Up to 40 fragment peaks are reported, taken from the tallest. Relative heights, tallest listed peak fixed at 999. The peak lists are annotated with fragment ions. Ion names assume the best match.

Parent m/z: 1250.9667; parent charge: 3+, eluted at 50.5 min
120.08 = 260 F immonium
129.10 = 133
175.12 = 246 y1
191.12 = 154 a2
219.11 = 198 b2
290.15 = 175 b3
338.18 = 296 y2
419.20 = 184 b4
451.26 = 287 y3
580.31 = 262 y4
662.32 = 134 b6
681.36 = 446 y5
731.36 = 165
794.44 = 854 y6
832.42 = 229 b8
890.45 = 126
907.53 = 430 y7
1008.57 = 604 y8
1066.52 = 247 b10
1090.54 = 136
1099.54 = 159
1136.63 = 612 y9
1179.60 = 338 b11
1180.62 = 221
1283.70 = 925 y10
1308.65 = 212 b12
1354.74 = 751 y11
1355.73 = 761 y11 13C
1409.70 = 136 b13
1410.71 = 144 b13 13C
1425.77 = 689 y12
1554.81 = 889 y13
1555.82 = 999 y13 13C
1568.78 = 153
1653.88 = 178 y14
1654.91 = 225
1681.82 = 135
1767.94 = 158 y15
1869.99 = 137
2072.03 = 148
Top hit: AFAEKN[Deamidated]GLSFIETSALDSTNVEAAFQTILTEIYR (0.95)
Calculated monoisotopic mass: 3749.8676 Da
Error: +2.8 ppm
Matched intensity: 87%
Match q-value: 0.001
Precursor neutral mass: 3749.878 Da

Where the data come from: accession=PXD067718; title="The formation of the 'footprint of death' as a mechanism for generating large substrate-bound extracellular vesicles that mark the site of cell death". In terms of species, the sample is from Homo sapiens. Conditions of this sample: strain: A431; treatment: BH3-mimetic cocktail (ABT-737 plus S63845); dose: 2.5 µM ABT-737, 0.5 µM S63845. Digestion enzyme: trypsin. Spectra were recorded on Orbitrap Eclipse using HCD fragmentation.